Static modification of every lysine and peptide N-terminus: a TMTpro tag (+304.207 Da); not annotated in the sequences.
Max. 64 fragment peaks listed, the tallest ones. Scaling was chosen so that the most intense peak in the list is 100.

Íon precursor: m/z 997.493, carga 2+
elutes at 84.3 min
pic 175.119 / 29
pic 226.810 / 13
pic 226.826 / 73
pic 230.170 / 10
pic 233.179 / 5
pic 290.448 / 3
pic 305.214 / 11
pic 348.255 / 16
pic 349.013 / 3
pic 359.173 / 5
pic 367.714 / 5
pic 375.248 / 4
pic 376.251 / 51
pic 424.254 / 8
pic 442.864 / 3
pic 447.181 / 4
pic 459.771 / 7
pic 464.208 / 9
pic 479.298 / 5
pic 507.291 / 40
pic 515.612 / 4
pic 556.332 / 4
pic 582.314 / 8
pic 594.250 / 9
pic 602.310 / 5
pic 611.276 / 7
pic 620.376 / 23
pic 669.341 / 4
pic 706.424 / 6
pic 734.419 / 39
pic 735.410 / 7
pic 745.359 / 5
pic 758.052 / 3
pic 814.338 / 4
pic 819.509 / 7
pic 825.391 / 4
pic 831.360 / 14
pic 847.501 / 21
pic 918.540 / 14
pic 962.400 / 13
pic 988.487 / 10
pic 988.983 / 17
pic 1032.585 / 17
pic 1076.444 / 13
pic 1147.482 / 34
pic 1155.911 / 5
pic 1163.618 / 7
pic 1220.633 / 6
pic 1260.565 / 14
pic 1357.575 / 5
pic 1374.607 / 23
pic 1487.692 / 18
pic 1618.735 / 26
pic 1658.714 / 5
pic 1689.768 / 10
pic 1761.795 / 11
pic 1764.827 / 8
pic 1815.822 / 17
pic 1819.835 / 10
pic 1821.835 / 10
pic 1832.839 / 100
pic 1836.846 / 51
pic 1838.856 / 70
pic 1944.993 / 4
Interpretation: AMLNIANMGYFSSDR, very high
PTMs: only the fixed ones; Elemental formula: C80[13C]7H137N21[15N]2O26S2; Monoisotopic mass: 1992.9722 Da; Cleavages seen: 12 of 14; Measured neutral mass: 1992.971 Da; Residues the ladder does not order: S12-D14
What each peak is:
376.251,b(1)
507.291,b(2)
734.419,b(4)
1147.482,y(10)
175.119,y(1)
1618.735,y(14)
1374.607,y(12)
620.376,b(3)
847.501,b(5)
1487.692,y(13)
988.983,parent-NH3(2+)
1032.585,b(7)
348.255,a(1)
831.360,y(7)
1260.565,y(11)
918.540,b(6)
1076.444,y(9)
962.400,y(8)
305.214,tag ion
988.487,parent-H2O(2+)
594.250,y(5)-NH3
464.208,y(4)
611.276,y(5)
819.509,a(5)
1163.618,b(8)
706.424,a(4)
1220.633,b(9)
359.173,internal-MLN
1357.575,y(12)-NH3
479.298,a(2)
447.181,y(4)-NH3
814.338,y(7)-NH3

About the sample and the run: Digestion was done with trypsin. What were the spectra measured on? Orbitrap Fusion Lumos.